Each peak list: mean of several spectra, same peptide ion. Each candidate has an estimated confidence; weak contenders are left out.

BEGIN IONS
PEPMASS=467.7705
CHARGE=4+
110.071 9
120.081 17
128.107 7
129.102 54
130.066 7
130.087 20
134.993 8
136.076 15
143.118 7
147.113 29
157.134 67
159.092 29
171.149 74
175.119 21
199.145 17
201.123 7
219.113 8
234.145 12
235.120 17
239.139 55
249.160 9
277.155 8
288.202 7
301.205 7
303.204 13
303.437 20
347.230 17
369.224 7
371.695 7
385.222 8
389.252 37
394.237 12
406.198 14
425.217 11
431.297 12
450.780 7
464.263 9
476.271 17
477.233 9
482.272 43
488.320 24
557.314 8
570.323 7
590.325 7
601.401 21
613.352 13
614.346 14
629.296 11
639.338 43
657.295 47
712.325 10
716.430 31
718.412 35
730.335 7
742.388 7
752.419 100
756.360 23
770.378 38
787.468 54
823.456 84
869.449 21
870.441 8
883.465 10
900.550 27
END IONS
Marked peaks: 147.113 = y1 | 303.204 = y3 | 431.297 = y4 | 601.401 = y6 | 301.205 = y6^2 | 716.430 = y7 | 787.468 = y8 | 394.237 = y8^2 | 900.550 = y9 | 450.780 = y9^2 | 557.314 = y16^3 | 199.145 = b2 | 129.102 = y1-H2O | 130.087 = y1-NH3 | 171.149 = a2
Interpretation: VVEDRANALLADGLKGVK
How sure: 0.99
Other candidates: -
Modifications: none
Formula: C81H142N24O26
Calculated mass: 1867.0527 Da
Source protein: Phosphoglucomutase (pgm, P36938)
Protein positions: 172-189
Organism: Escherichia coli

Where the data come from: Taxonomy: Escherichia coli. Note that fragmentation was by HCD.